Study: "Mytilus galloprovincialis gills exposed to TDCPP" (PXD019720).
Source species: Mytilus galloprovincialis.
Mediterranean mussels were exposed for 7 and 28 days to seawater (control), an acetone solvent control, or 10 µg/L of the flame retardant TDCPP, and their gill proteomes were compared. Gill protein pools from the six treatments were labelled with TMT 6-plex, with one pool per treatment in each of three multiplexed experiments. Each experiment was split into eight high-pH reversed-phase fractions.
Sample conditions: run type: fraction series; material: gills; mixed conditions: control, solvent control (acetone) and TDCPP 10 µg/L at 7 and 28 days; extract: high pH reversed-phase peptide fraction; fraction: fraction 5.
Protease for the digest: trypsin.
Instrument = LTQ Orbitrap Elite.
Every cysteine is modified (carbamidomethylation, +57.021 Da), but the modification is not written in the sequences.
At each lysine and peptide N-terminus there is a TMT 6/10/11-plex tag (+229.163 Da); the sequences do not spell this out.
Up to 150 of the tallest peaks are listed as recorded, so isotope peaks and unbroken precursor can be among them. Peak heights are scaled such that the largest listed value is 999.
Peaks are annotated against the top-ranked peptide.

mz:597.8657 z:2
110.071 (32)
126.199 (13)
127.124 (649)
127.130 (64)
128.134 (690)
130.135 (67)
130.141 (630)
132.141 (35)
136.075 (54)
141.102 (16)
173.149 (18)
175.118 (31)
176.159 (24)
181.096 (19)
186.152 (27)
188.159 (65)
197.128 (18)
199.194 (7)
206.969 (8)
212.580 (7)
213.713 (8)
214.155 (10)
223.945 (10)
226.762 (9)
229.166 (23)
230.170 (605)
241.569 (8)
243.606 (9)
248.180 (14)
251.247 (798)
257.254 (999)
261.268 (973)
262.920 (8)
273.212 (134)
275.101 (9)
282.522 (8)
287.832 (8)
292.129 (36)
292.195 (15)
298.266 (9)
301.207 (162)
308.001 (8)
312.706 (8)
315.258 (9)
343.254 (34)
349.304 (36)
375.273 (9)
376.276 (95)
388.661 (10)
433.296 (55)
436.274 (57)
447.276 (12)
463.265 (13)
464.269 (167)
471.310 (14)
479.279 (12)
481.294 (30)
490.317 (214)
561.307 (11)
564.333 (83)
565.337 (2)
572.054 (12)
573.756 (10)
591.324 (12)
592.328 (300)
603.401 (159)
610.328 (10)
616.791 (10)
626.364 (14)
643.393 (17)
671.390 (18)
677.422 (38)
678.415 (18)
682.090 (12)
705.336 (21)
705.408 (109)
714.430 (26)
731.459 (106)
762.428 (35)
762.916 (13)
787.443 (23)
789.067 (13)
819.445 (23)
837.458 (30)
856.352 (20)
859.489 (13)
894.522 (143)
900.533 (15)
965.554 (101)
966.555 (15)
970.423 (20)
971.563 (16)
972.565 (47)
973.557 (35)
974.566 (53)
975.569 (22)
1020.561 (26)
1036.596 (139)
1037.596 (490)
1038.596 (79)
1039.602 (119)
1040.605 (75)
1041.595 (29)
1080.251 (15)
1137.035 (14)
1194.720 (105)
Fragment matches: 127.124 [tag reporter], 127.130 [tag reporter], 128.134 [tag reporter], 130.135 [tag reporter], 130.141 [tag reporter], 136.075 [Y immonium], 230.170 [tag ion], 273.212 [a1], 301.207 [b1], 376.276 [y1], 433.296 [y2], 436.274 [a2], 464.269 [b2], 490.317 [y3], 564.333 [a3], 565.337 [a3 13C], 592.328 [b3], 603.401 [y4], 705.408 [b4], 714.430 [y5-NH3], 731.459 [y5], 762.428 [b5], 894.522 [y6], 1194.720 [p]
Candidate: AYQIGGK [0.99]
PTMs: only the fixed ones
Molecular formula: C49[13C]8H93N11[15N]2O14
Intensity explained: 48%
Neutral mass: 1193.717 Da